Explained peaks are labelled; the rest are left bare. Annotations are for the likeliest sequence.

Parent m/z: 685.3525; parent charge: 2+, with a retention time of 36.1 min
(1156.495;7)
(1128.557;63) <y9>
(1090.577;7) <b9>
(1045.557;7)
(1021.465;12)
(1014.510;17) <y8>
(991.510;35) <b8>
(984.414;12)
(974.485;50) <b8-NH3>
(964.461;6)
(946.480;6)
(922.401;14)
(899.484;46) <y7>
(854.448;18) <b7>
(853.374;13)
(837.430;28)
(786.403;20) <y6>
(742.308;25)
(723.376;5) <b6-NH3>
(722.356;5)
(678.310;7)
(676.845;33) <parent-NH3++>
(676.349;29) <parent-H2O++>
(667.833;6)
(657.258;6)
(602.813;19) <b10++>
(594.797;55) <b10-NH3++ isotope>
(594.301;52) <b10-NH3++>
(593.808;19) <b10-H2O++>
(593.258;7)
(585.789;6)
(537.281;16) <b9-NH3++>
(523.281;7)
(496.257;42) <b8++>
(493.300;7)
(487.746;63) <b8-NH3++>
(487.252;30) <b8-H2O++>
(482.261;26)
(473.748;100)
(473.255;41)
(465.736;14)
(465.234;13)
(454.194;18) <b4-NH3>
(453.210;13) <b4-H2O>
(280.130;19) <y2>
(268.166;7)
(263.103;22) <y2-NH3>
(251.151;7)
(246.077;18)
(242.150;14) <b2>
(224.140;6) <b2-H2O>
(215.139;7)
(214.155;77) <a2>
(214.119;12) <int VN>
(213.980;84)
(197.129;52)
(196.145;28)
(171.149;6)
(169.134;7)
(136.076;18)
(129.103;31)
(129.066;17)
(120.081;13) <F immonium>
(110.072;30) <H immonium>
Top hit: QINDIRNHVNF, probability 0.99
PTMs: none; Precursor neutral mass: 1368.690 Da

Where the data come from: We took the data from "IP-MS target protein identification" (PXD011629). Conditions of this sample: material: SDS-PAGE gel band of immunoprecipitate; treatment: immunoprecipitation with monoclonal antibody; extract: antibody pull-down, in-gel digest. The proteins were cleaved with trypsin. Fragmentation was carried out by HCD.